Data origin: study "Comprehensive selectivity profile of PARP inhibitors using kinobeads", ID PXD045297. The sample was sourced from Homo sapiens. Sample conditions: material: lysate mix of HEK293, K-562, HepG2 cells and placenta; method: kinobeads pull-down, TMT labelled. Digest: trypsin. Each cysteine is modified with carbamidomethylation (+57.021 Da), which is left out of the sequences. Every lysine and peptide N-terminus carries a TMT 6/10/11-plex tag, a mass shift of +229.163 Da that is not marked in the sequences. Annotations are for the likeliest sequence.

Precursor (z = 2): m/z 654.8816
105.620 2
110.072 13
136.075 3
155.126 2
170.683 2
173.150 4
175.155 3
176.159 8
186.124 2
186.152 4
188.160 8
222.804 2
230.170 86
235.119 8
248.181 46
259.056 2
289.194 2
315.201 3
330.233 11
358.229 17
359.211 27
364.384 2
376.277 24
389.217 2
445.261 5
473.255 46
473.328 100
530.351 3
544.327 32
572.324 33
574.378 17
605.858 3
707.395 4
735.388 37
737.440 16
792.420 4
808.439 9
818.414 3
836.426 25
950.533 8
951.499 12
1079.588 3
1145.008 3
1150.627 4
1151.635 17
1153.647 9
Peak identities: 136.075 [imm(Y)], 230.170 [tag ion], 359.211 [b(1)], 376.277 [y(1)], 445.261 [a(2)], 473.255 [b(2)], 473.328 [y(2)], 544.327 [a(3)], 572.324 [b(3)], 574.378 [y(3)], 707.395 [a(4)], 735.388 [b(4)], 737.440 [y(4)], 808.439 [a(5)], 818.414 [b(5)-H2O], 836.426 [b(5)]
Peptide candidates:
  ENVYTPK | almost certain, 99%
Formula: C54[13C]8H99N11[15N]2O17
Calculated mass: 1307.7491 Da
Mass error: -0.3 ppm
Intensity explained: 69%
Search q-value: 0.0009
Species: Homo sapiens
Observed mass: 1307.749 Da